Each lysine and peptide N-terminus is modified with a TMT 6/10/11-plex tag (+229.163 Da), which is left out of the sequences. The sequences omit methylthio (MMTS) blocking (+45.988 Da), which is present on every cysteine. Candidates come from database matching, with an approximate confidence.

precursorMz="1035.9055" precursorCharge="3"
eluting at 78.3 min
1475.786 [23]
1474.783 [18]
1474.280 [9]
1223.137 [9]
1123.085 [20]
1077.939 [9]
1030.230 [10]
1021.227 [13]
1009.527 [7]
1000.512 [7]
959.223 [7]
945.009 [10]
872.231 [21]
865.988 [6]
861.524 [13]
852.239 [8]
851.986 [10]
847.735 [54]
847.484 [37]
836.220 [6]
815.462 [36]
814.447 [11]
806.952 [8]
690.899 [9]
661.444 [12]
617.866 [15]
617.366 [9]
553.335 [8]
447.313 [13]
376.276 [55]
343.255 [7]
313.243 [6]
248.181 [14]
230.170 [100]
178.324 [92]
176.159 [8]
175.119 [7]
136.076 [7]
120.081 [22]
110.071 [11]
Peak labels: 230.17 = whole tag; 343.26 = b1; 376.28 = y1; 447.31 = y2; 661.44 = y4; 806.95 = b10-NH3^2+; 815.46 = b10^2+; 861.52 = y6; 1000.51 = b13-NH3^2+; 1030.23 = parent-NH3^3+; 1123.09 = b15^2+
Shortlist: {"IKEVTERAEDEEEIN[Deamidated]AELTAK": 0.30}

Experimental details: This one is from Mus musculus. Sample conditions: strain: C57BL/6J; material: quadriceps muscle; extract: TiO2 phosphopeptide enrichment (acetyl-lysine flow-through); sex: male; mixed groups: young, aged, aged + Corylin, pooled reference. Peptides were generated by digestion with trypsin. For these measurements the instrument was Orbitrap Fusion Lumos.